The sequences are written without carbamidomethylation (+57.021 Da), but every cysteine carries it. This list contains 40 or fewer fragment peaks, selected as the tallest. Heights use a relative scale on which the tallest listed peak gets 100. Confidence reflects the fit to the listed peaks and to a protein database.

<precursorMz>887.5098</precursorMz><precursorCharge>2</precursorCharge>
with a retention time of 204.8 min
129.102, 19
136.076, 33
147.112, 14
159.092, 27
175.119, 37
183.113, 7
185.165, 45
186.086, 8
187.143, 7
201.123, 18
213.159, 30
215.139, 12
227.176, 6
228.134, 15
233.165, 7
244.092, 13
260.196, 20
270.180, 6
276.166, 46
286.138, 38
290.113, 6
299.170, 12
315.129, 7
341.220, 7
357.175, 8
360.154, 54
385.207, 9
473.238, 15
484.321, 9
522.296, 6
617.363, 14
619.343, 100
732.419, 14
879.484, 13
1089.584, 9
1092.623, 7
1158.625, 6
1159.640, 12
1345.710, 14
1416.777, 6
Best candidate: VIGDLGQVLFLPFDLK, 99%
Mods: none
Mass error: -1.5 ppm
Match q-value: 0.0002
Measured neutral mass: 1773.005 Da
Assigned peaks:
ion	m/z
y5	619.343
internal PFD	360.154
a2	185.165
internal IGD	286.138
b2	213.159
y2	260.196
y1-H2O	129.102
internal LPFD	473.238
y1	147.112
internal LGQ	299.170
b4	385.207
b3	270.180

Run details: The specimen is from Schistosoma mansoni. Experimental condition: material: male head; time: adult, 45 days after mouse infection; sex: male. Cleavage enzyme: trypsin.